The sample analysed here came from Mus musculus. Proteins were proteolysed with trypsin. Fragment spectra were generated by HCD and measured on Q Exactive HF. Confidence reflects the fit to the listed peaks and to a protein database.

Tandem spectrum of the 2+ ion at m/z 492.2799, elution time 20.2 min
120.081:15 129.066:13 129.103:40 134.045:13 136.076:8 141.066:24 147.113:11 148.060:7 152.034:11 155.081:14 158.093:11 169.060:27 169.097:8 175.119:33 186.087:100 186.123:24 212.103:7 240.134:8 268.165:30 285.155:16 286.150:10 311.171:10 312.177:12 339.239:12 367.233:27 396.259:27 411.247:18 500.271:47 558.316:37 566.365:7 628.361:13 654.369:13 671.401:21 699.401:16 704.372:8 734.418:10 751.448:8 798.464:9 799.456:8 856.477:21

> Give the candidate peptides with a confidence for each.
ANVAKPGLVD 0.99

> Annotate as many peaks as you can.
| m/z | ion |
|---|---|
| 134.045 | y1+ |
| 500.271 | y5+ |
| 628.361 | y6+ |
| 699.401 | y7+ |
| 798.464 | y8+ |
| 186.087 | b2+ |
| 285.155 | b3+ |
| 751.448 | b8+ |
| 169.060 | b2-NH3+ |
| 311.171 | b7-NH3++ |
| 734.418 | b8-NH3+ |
| 158.093 | a2+ |
| 268.165 | internal-PGL |
| 367.233 | internal-PGLV |
| 396.259 | internal-VAKP |

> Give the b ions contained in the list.
b2, b3 and b8.

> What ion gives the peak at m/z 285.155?
Assignment for m/z 285.155: b3+, i.e. the first 3 residues (ANV), charge 1+.

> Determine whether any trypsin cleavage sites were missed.
No missed cleavages.

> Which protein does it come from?
ATP synthase peripheral stalk subunit d, mitochondrial (Atp5pd, Q9DCX2), residues 59 to 68.